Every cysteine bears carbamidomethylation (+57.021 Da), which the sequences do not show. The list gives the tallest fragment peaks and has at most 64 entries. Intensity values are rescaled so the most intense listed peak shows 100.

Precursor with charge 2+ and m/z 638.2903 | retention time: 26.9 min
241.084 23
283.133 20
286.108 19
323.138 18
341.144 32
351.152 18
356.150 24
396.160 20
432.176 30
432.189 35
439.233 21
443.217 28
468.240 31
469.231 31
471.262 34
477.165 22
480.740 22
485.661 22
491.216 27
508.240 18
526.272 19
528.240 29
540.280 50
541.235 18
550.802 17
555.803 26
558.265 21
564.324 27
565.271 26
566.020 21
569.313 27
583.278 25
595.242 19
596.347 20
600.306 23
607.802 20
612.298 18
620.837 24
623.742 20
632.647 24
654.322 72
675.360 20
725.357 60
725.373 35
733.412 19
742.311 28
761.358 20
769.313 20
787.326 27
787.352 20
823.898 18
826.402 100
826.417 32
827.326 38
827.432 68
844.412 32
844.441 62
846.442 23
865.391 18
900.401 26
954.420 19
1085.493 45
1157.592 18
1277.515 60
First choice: AGDSTPEELANAT (prob. 85%); other (prob. 15%)
Calculated mass: 1274.5626 Da; Mass error: +2.7 ppm; Bond coverage: 3 of 12; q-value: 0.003; Stretches of unproven order: A1-T5, P6-L9, A10-N11, A12-T13
Assignments: 432.18 b5, 471.26 y5-H2O, 600.31 y6-H2O, 769.31 b8-H2O, 826.40 y8-H2O, 844.41 y8, 900.40 b9, 1085.49 b11

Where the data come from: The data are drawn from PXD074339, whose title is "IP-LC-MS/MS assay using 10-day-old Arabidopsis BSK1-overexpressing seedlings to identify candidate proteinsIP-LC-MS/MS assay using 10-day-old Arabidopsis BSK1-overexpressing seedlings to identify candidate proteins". organism=Arabidopsis thaliana. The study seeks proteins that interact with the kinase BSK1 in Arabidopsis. Recorded for this sample: material: seedlings; time: 10 days; extract: anti-GFP immunoprecipitation. The protein sample was treated with trypsin for digestion. These are CID spectra acquired on timsTOF Pro.